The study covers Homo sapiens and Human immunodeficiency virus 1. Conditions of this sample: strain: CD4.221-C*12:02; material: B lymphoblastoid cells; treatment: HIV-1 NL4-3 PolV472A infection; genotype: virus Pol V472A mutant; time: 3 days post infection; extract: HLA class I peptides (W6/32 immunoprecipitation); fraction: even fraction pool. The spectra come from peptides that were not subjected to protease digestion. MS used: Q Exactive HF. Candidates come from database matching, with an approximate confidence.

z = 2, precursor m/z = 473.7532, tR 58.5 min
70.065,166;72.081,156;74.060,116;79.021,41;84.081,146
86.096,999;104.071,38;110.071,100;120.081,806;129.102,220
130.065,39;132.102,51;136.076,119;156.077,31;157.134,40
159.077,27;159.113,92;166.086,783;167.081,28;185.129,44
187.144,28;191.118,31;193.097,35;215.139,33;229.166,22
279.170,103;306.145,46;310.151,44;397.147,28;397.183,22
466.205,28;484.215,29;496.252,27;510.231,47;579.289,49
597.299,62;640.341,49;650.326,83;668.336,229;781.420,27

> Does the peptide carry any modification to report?
None to report.

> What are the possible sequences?
TAHSSLALF (confidence 0.99)

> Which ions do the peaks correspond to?
74.060 is a1, 86.096 is immonium L/I, 110.071 is immonium H, 120.081 is immonium F, 157.134 is LA-28 internal, 166.086 is y1, 185.129 is LA internal, 279.170 is y2, 310.151 is b3, 397.183 is b4, 466.205 is b5-18, 484.215 is b5, 579.289 is b6-18, 597.299 is b6, 640.341 is a7, 650.326 is b7-18, 668.336 is b7, 781.420 is b8

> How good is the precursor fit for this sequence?
We calculate m/z 473.7533, so the error is -0.1 ppm.

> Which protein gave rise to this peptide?
SPRY domain-containing protein 4 (SPRYD4, Q8WW59, Homo sapiens), residues 38 to 46.

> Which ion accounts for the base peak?
It is immonium L/I at m/z 86.096: the immonium ion of leucine or isoleucine.

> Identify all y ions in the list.
y1 and y2.